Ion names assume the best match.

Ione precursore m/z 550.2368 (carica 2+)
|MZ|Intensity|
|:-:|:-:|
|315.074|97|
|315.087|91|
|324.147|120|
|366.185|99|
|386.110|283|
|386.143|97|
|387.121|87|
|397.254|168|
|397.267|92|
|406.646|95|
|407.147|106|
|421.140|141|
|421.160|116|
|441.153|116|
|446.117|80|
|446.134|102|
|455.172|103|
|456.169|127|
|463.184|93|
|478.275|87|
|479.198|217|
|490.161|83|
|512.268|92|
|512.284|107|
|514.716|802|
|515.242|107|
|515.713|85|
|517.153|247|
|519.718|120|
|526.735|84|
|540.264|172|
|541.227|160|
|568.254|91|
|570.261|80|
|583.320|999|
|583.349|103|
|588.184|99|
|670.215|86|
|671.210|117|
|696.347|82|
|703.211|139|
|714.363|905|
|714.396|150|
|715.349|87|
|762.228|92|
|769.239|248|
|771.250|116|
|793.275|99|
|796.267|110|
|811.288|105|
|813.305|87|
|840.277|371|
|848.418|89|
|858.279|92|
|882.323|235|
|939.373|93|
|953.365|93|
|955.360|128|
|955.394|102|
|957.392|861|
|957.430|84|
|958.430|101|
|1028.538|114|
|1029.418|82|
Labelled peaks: {"315.074": "internal AY[Phospho]", "386.110": "b_3", "397.254": "y_3", "446.117": "internal AY[Phospho]M", "455.172": "internal MADH", "479.198": "y_7^2", "512.284": "y_4", "514.716": "y_8^2", "517.153": "b_4", "541.227": "p-H2O^2", "583.320": "y_5", "588.184": "b_5", "696.347": "y_6-H2O", "703.211": "b_6", "714.363": "y_6", "840.277": "b_7", "939.373": "y_7-H2O", "953.365": "b_8", "957.392": "y_7"}
What it could be:
* AAY[Phospho]MADHLK | confident, 99%
Precursor mass error: +1.9 ppm | Explained intensity: 55% | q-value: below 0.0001 | Protein match: POZ-, AT hook-, and zinc finger-containing protein 1 (PATZ1, Q9HBE1) | Position in protein: 479-487 | Observed mass: 1098.459 Da | Order not shown by the fragments: none

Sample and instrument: The sample comes from Homo sapiens. The sample: strain: HEK293T; material: cell lysate; extract: TiO2 phosphopeptide enrichment. Digestion enzyme: trypsin.